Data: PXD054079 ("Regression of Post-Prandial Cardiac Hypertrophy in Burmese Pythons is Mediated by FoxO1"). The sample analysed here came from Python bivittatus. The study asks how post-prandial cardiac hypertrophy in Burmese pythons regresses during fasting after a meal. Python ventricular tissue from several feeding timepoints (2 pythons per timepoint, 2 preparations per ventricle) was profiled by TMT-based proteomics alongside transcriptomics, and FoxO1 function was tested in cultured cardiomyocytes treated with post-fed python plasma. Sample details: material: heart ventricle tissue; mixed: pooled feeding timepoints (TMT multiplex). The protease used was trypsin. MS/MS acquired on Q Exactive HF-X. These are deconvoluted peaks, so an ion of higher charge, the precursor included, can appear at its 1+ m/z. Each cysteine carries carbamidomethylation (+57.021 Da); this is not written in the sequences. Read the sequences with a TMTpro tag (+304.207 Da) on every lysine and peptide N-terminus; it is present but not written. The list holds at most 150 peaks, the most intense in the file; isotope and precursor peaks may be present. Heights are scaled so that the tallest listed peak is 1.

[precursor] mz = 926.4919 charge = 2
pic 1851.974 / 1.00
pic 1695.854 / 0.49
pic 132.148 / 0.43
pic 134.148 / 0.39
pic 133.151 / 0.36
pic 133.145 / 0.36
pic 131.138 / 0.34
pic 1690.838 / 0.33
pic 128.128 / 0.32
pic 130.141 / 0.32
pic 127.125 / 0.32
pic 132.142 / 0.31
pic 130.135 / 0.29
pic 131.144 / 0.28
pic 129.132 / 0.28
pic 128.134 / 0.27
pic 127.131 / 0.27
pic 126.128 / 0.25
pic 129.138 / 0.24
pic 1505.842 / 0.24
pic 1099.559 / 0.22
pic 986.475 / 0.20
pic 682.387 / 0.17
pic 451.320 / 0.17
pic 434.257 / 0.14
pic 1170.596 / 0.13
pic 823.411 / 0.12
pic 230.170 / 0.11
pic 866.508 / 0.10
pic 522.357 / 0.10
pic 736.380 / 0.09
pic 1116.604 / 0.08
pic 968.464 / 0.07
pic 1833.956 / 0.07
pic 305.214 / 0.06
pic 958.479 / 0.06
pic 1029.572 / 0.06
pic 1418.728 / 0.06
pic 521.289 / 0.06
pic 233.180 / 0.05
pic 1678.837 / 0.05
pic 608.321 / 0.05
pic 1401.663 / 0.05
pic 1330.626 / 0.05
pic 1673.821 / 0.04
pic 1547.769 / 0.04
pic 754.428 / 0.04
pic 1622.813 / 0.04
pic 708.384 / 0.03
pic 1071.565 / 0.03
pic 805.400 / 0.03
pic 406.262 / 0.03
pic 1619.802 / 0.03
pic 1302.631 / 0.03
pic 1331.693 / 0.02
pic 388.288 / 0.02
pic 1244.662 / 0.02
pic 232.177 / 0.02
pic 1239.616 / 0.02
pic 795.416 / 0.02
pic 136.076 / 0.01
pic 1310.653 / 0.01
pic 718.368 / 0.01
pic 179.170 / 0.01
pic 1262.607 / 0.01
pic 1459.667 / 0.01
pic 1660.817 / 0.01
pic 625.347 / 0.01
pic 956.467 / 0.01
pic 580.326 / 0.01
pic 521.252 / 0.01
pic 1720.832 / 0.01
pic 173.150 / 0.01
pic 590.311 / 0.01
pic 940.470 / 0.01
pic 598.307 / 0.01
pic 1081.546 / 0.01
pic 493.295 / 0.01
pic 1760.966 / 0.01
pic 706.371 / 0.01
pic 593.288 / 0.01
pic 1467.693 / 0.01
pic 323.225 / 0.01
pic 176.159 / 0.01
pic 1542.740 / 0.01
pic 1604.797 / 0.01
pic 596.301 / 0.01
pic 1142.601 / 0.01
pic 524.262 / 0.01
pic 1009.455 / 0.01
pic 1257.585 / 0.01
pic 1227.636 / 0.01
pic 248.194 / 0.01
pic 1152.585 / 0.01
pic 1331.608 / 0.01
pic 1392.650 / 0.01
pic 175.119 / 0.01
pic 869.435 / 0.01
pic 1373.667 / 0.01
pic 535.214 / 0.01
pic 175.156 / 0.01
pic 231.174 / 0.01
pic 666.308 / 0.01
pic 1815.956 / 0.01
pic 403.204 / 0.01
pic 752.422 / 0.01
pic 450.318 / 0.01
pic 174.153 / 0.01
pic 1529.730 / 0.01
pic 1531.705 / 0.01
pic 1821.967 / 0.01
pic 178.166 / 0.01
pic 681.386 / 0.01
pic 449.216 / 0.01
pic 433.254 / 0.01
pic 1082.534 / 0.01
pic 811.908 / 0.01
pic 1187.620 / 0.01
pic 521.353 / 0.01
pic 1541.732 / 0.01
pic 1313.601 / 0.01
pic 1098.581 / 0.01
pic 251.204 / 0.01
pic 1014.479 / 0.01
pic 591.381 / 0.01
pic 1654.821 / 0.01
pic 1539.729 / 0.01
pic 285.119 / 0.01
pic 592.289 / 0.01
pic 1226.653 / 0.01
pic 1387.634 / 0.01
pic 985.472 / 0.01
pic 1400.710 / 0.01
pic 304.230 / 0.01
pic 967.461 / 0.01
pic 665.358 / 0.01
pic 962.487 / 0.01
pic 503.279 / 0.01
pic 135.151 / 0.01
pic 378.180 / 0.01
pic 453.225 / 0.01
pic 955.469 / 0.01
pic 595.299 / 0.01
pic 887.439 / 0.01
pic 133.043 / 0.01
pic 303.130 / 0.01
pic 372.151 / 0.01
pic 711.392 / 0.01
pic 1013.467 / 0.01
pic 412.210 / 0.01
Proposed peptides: {"ESSQSYIACAK": 0.99}
Modifications: only the fixed ones
Calculated mass: 1850.9693 Da
Precursor mass error: -0.1 ppm
Share of listed intensity explained: 81%
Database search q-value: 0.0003
Source protein: Reticulon (RTN4, A0A9F3VZH3)
Residues: 251-261
Stretches of unproven order: none
Peak labels: tag reporter at 126.128, tag reporter at 127.125, tag reporter at 127.131, tag reporter at 128.128, tag reporter at 128.134, tag reporter at 129.132, tag reporter at 129.138, tag reporter at 130.135, tag reporter at 130.141, tag reporter at 131.138, tag reporter at 131.144, tag reporter at 132.142, tag reporter at 132.148, imm. C(cam) at 133.043, tag reporter at 133.145, tag reporter at 133.151, tag reporter at 134.148, tag reporter at 135.151, imm. Y at 136.076, int. SSQ-H2O at 285.119, int. SSQ at 303.130, tag ion at 305.214, a1+ at 406.262, b1+ at 434.257, y1+ at 451.320, a2+ at 493.295, b2-H2O+ at 503.279, b2+ at 521.289, y2+ at 522.357, a3+ at 580.326, b3-H2O+ at 590.311, b3+ at 608.321, y3-NH3+ at 665.358, y3+ at 682.387, a4+ at 708.384, b4-H2O+ at 718.368, b4+ at 736.380, a5+ at 795.416, b5-H2O+ at 805.400, b5+ at 823.411, y5+ at 866.508, a6+ at 958.479, b6-H2O+ at 968.464, b6+ at 986.475, y6+ at 1029.572, a7+ at 1071.565, b7-H2O+ at 1081.546, b7-NH3+ at 1082.534, b7+ at 1099.559, y7+ at 1116.604, a8+ at 1142.601, b8-H2O+ at 1152.585, b8+ at 1170.596, y8-H2O+ at 1226.653, y8-NH3+ at 1227.636, y8+ at 1244.662, a9+ at 1302.631, b9-NH3+ at 1313.601, b9+ at 1330.626, y9+ at 1331.693, a10+ at 1373.667, y10-H2O+ at 1400.710, b10+ at 1401.663, y10+ at 1418.728, p+ at 1851.974